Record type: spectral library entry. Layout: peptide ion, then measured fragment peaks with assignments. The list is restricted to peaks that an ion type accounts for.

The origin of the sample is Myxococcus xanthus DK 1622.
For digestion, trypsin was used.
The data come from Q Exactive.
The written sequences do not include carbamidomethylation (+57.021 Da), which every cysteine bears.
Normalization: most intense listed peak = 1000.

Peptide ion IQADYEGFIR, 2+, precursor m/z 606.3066
84.045 / 36 Imm-E-H2O
86.097 / 1000 Imm-L/I
101.072 / 50 Imm-Q
102.055 / 14 Imm-E
120.081 / 88 Imm-F
136.076 / 119 Imm-Y
172.108 / 13 int. QA-CO
175.119 / 133 y1
200.104 / 15 int. QA
214.156 / 13 a2
225.123 / 100 b2-NH3
242.150 / 236 b2
271.177 / 11 y2-NH3
288.204 / 34 y2
313.187 / 29 b3
492.294 / 110 y4
540.760 / 118 y9-H2O^2
621.337 / 68 y5
784.397 / 192 y6
899.424 / 139 y7
970.463 / 494 y8
1081.496 / 83 y9-NH3
1098.514 / 44 y9
ID confidence: 0.99

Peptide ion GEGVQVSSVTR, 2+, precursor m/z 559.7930
84.045 / 154 Imm-E-H2O
101.071 / 369 Imm-Q
102.055 / 70 Imm-E
112.087 / 33 Imm-R-NH3
129.102 / 713 int. GV-CO
157.097 / 135 int. GV
158.092 / 57 y1-NH3
159.077 / 299 a2
175.119 / 324 y1
187.071 / 540 b2
200.139 / 66 int. VQ-CO
226.082 / 45 b3-H2O
228.134 / 130 int. VQ
244.093 / 664 b3
259.140 / 83 y2-NH3
276.167 / 104 y2
285.155 / 180 int. GVQ
315.166 / 434 a4
325.150 / 35 b4-H2O
343.162 / 110 b4
375.233 / 63 y3
379.711 / 161 y7-H2O^2
462.267 / 136 y4
549.299 / 816 y5
648.367 / 653 y6
758.416 / 91 y7-H2O
759.403 / 167 y7-NH3
776.425 / 1000 y7
932.515 / 196 y9
ID confidence: 0.99

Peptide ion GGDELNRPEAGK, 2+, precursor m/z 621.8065
86.097 / 380 Imm-L/I
129.103 / 1000 y1-H2O
130.086 / 390 y1-NH3
147.113 / 799 y1
186.124 / 125 y2-H2O
204.134 / 469 y2
230.077 / 485 b3
245.078 / 132 int. DE
275.172 / 594 y3
359.122 / 156 b4
507.273 / 327 y9^2
613.302 / 334 precursor-NH3^2
657.366 / 129 y6
742.342 / 129 b7
771.409 / 461 y7
884.491 / 319 y8
968.447 / 162 b9
1039.481 / 160 b10
ID confidence: 0.99

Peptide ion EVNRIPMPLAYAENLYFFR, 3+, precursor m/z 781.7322
175.119 / 522 y1
183.149 / 365 int. IP-CO
185.129 / 67 int. LA
201.106 / 101 int. PM-CO
201.123 / 509 a2
207.112 / 199 int. AY-CO
211.144 / 307 int. IP
228.134 / 70 int. NL
229.100 / 147 int. PM
235.107 / 250 int. AY
282.180 / 285 int. PLA
322.186 / 156 y2
469.254 / 537 y3
481.251 / 76 b4-H2O
499.266 / 154 b4
561.309 / 238 b10^2
612.348 / 280 b5
632.318 / 556 y4
745.403 / 308 y5
812.439 / 156 a7
822.436 / 265 b7-H2O
840.438 / 1000 b7
859.444 / 537 y6
988.488 / 624 y7
1022.579 / 77 a9
1050.570 / 198 b9
1059.525 / 764 y8
1093.609 / 141 a10
1121.611 / 563 b10
1222.591 / 479 y9
1293.621 / 339 y10
1406.710 / 68 y11
ID confidence: 0.90